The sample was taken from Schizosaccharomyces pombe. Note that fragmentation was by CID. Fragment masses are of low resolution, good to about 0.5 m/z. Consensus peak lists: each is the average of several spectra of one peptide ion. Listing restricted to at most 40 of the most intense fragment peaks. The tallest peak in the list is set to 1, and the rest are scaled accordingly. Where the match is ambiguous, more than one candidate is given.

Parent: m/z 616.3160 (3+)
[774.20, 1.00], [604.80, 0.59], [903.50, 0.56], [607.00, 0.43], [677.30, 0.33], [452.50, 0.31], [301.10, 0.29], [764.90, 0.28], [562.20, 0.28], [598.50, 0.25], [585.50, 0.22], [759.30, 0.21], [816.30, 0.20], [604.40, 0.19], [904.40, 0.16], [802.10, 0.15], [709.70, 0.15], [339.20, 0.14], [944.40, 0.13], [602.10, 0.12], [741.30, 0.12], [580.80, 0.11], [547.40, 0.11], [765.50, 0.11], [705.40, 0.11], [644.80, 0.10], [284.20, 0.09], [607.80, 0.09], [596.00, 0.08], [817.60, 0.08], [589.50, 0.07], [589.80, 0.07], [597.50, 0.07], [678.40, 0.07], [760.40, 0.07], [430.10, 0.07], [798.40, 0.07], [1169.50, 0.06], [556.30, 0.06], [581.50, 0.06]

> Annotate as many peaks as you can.
547.40: y5 | 705.40: y7 +SA | 903.50: y9 +PT | 452.50: y9^2 | 644.80: y13^2 | 709.70: y14^2 +E | 774.20: y15^2 +E | 301.10: b2 +YH | 430.10: b3 +E | 759.30: b6 +ETV | 816.30: b7 +G | 944.40: b8 +K | 585.50: y12-H2O^2 | 764.90: y15-H2O^2 | 741.30: b6-H2O | 798.40: b7-H2O | 760.40: b6 M+1 | 904.40: y9 M+1

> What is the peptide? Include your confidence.
YHEETVGKPTSAPVFGK (99%)

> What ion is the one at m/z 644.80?
At m/z 644.80 the ion is y13^2, which denotes the last 13 residues (TVGKPTSAPVFGK), charge 2+.

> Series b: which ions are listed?
b2, b3, b6, b7 and b8.

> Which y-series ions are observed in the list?
y5, y7, y9, y13, y14 and y15.

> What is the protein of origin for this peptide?
Uncharacterized protein C31A2.10 (SPAC31A2.10, Q09721), residues 254 to 270.